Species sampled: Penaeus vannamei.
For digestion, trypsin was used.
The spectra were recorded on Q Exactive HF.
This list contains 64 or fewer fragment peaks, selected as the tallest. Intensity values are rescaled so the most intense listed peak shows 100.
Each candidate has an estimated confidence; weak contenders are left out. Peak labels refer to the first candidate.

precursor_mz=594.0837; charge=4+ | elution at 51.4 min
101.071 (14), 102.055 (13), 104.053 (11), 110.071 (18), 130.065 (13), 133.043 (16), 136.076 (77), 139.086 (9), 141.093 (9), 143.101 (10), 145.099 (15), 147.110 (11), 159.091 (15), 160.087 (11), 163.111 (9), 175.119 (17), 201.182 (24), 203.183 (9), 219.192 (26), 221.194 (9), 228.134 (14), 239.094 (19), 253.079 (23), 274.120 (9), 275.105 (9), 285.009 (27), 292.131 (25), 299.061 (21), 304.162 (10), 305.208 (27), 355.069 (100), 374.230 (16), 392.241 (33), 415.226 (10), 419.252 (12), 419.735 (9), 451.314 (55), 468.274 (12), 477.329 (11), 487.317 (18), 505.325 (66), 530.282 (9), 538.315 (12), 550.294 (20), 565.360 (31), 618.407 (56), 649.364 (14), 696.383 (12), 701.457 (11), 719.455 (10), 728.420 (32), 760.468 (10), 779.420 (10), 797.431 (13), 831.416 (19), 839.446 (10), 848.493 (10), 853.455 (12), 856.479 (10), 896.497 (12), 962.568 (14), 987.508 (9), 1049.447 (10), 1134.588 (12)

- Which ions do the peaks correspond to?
  451.314 y1 +K(itraq8); 565.360 y2 +N; 728.420 y3 +Y; 856.479 y4 +Q; 392.241 b1 +(itraq8)-S; 505.325 b2 +I; 618.407 b3 +L; 719.455 b4 +T; 848.493 b5 +E; 839.446 y4-NH3; 487.317 b2-H2O; 477.329 a2; 101.071 Q immonium; 102.055 E immonium; 136.076 Y immonium; 305.208 cleaved tag

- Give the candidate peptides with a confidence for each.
  (itraq8)-SILTENLEDVVQYNK(itraq8)
Posterior probability: 0.99
Other contenders: none close

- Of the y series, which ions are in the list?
  y1, y2, y3 and y4.

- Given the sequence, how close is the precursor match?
  Since the calculated m/z is 594.0835, the error works out to +0.3 ppm.

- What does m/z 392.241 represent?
  That's b1 at m/z 392.241, in other words the first residue (S), charge 1+.